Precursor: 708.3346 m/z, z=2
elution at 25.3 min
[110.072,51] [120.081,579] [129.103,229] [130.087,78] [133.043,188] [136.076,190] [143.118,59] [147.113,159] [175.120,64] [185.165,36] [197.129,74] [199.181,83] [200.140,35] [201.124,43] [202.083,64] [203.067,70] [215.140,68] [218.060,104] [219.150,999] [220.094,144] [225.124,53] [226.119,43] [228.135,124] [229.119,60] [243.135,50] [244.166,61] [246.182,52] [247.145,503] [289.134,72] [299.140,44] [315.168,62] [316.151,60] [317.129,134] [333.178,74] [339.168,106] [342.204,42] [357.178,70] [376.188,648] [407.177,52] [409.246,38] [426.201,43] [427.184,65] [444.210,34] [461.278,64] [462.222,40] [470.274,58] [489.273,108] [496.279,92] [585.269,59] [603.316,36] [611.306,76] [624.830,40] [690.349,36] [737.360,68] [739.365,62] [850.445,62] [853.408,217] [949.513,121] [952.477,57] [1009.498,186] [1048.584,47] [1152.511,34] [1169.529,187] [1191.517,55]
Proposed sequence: FVC[+57.0215]GVNQDSYVK
Probability correct: 99%
PTMs: carbamidomethylation on C3
Elemental formula: C62H94N16O20S
Calculated mass: 1414.6551 Da
Precursor mass error: -0.3 ppm
Bonds covered: 10 of 11
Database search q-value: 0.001
Neutral mass: 1414.655 Da
Order not fixed by the main ion series: F1-V2
Peak assignments: 120.081 [F immonium], 129.103 [y1-H2O+], 130.087 [y1-NH3+], 133.043 [C(cam) immonium], 136.076 [Y immonium], 147.113 [y1+], 203.067 [internal DS], 218.060 [internal C[+57.0215]G], 219.150 [a2+], 246.182 [y2+], 247.145 [b2+], 317.129 [internal VC[+57.0215]G], 407.177 [b3+], 409.246 [y3+], 496.279 [y4+], 585.269 [y10++], 611.306 [y5+], 739.365 [y6+], 853.408 [y7+], 952.477 [y8+], 1009.498 [y9+], 1152.511 [y10-NH3+], 1169.529 [y10+]

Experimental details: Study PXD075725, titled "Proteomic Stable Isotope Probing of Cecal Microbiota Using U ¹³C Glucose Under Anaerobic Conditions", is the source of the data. Conditions of this sample: organism: mouse cecal microbiota; treatment: 100% U-13C glucose labelling; medium: deoxygenated M9 medium with 0.3 g/L sodium thioglycolate; setting: anaerobic incubation. Digestion: trypsin. Acquisition: HCD on Orbitrap Fusion Lumos.